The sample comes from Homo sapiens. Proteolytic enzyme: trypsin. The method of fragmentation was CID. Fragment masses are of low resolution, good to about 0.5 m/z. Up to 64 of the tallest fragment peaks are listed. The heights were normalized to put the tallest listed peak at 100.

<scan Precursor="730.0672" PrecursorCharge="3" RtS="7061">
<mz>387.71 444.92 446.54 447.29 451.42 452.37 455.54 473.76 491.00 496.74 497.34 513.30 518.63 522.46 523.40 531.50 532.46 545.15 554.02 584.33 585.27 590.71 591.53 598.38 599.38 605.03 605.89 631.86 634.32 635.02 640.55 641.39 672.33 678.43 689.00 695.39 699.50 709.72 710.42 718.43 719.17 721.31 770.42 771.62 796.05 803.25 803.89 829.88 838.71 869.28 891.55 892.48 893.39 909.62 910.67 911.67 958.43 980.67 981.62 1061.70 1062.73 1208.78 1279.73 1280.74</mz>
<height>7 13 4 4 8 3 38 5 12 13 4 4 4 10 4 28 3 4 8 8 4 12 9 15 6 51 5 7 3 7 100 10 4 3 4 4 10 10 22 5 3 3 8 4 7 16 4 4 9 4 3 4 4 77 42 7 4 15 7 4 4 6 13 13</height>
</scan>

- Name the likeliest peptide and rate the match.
  [Acetyl]-MNPEK[TMTpro]DFAPLTPNIVR
Estimated confidence: 0.99

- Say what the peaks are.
  640.55 b8^2+, 909.62 y8, 605.03 b7^2+, 910.67 y8 isotope, 455.54 y8^2+, 531.50 b6^2+, 598.38 y5, 980.67 y9, 1279.73 b8, 491.00 y9^2+, 522.46 b6-H2O^2+, 699.50 y6, 981.62 y9 isotope, 796.05 b11^2+, 599.38 y5 isotope, 1208.78 b7, 1061.70 b6, 689.00 b9^2+

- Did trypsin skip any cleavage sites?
  The missed-cleavage count is 1, with no cut after K5.

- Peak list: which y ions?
  y5, y6, y8 and y9.

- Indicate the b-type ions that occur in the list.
  b6, b7, b8, b9 and b11.